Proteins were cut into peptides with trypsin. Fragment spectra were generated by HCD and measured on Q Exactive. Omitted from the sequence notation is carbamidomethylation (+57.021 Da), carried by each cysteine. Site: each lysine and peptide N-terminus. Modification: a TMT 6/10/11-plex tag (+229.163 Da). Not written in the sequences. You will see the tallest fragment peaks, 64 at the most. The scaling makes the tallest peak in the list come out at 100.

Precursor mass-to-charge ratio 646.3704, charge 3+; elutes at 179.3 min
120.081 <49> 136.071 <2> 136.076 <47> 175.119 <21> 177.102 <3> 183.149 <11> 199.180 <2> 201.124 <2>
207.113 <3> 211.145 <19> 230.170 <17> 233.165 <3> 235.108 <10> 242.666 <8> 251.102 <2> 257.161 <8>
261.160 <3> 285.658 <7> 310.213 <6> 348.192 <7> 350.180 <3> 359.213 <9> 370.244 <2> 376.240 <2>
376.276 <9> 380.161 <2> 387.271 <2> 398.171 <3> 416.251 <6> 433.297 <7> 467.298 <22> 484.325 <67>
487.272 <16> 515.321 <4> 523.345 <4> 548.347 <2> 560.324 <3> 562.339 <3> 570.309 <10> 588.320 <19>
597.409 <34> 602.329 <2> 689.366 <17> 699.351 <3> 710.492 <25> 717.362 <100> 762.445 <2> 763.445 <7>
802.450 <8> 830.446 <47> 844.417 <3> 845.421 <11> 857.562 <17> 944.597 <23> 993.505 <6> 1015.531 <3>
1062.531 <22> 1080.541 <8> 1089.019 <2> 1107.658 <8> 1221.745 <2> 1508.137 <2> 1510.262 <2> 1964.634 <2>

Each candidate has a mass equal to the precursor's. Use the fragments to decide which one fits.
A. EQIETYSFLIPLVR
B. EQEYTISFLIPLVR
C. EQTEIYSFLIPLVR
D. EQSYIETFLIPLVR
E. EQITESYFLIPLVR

C
b and y ion matches: 14 for A, 12 for B, 16 for C, 10 for D and 12 for E.

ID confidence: 99%
Explained peaks: imm F (120.081), imm Y (136.076), y1 (175.119), internal-IP-CO (183.149), internal-SF-CO (207.113), internal-IP (211.145), cleaved tag (230.170), internal-FL-CO (233.165), internal-SF (235.108), y4 2+ (242.666), internal-YS (251.102), y2-NH3 (257.161), internal-FL (261.160), internal-PLV (310.213), internal-SFL (348.192), b1 (359.213), y3-NH3 (370.244), internal-YSF-H2O (380.161), y3 (387.271), internal-YSF (398.171), y4-NH3 (467.298), y4 (484.325), b2 (487.272), a3 (560.324), b3-H2O (570.309), b3 (588.320), y5 (597.409), a4 (689.366), b4-H2O (699.351), y6 (710.492), b4 (717.362), a5 (802.450), b5 (830.446), y7 (857.562), y8 (944.597), b6 (993.505), b7-H2O (1062.531), b7 (1080.541), y9 (1107.658)